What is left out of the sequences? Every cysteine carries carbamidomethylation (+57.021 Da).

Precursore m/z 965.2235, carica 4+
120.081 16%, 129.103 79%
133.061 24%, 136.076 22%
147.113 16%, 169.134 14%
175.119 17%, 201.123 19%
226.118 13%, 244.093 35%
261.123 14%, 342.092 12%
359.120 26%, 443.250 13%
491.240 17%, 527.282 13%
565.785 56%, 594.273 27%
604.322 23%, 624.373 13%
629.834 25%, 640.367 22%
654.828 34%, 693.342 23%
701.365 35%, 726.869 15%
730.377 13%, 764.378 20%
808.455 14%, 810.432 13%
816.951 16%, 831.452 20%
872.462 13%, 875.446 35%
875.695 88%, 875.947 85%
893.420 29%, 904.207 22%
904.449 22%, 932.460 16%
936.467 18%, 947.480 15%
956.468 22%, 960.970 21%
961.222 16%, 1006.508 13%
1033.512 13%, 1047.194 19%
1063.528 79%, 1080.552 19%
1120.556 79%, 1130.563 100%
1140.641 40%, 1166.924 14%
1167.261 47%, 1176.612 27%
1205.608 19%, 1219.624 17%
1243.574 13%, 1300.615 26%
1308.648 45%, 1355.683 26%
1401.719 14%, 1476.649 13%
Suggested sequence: DQDPYVTLKDTEQYEREDFLIKPSDNLIVCGR via the M+1 peak, probability 90%
Mods: only the fixed ones; Formula: C168H262N44O58S; Bonds covered: 11 of 31; Organism: Homo sapiens
Annotated peaks:
mz,ion
120.081,imm F
136.076,imm Y
175.119,y(1)
244.093,b(2)
342.092,b(3)-NH3
359.120,b(3)
491.240,y(4)
565.785,y(10)++
604.322,y(5)
629.834,y(11)++
831.452,y(7)
875.446,y(29)++++
875.695,y(29)++++ 13C
875.947,y(29)++++ 13C2
904.207,y(30)++++
1033.512,y(9)
1047.194,y(26)+++
1130.563,y(10)
1166.924,y(29)+++
1167.261,y(29)+++ 13C
1243.574,b(20)++

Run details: The sample analysed here came from Homo sapiens. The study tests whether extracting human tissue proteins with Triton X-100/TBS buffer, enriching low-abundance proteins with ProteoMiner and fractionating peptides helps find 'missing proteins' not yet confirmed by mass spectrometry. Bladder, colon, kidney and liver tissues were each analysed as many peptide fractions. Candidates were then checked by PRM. Sample details: material: bladder tissue; method: LC-MS/MS, Q Exactive HF. Fragmentation mode: HCD.